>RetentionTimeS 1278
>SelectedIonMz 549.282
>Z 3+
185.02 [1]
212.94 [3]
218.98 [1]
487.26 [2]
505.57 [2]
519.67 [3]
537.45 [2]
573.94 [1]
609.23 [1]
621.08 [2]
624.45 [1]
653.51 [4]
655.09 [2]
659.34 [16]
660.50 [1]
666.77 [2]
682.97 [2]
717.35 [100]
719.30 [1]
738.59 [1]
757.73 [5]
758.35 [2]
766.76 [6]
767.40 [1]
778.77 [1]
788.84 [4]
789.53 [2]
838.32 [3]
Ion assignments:
m/z 717.35: y12^2
m/z 766.76: y13^2
m/z 212.94: b2
m/z 666.77: y11^2
Top candidate: IVTDEDVENNLKEK
How sure: 90%
Lower-ranked matches: none
Modified residues: none; Backbone bonds with an ion: 3 of 13; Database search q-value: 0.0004; Protein match: Trigger factor (tig, A0A2T5ILQ5); Protein positions: 132-145; Taxon: Trichococcus patagoniensis; Residues the ladder does not order: D4-K14

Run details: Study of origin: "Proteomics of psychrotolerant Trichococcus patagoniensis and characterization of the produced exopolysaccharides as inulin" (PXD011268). Origin (species): Trichococcus patagoniensis. Protease used: trypsin. How were the spectra acquired? On LTQ Orbitrap, using CID. Low-resolution MS/MS; allow 0.5 m/z on fragment masses.